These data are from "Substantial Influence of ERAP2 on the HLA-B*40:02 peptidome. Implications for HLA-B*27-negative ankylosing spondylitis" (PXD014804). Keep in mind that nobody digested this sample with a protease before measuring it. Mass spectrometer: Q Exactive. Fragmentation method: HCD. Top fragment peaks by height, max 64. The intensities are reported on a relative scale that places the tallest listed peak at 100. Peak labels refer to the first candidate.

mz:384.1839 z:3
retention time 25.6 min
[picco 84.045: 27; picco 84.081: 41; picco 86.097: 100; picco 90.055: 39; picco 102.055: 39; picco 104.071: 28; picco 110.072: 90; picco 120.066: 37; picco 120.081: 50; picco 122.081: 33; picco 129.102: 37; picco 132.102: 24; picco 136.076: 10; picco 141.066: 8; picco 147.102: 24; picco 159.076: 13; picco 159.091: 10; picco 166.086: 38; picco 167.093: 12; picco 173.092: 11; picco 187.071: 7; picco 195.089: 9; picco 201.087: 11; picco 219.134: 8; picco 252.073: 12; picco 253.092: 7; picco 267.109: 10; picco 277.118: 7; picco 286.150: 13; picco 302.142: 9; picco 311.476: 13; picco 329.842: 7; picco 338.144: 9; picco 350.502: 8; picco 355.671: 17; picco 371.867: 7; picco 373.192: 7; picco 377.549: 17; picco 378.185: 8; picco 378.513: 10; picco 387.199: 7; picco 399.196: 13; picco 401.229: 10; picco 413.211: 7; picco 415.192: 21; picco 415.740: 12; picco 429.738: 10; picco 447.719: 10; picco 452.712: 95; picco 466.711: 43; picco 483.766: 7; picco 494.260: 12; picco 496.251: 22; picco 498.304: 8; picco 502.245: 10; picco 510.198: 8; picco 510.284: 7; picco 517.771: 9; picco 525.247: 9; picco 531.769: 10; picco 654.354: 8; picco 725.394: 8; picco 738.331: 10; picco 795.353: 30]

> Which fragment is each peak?
y1+ 120.07, y2+ 219.13, y4+ 413.21, b2+ 286.15, b3+ 415.19, b5+ 738.33, b6+ 795.35, b7++ 466.71, y1-H2O+ 102.06, a3+ 387.20, precursor-H2O+++ 378.19, precursor-NH3+++ 378.51, immonium E-H2O 84.05, immonium H 110.07, immonium W 159.09

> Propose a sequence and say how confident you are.
REEWHGHVT
Certainty: confident, 99%
Other contenders: none

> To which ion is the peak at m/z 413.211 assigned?
Peak at m/z 413.211, assigned y4+: the last 4 residues (GHVT), charge 1+.

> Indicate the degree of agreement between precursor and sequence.
Computed m/z 384.1845, giving -1.5 ppm error.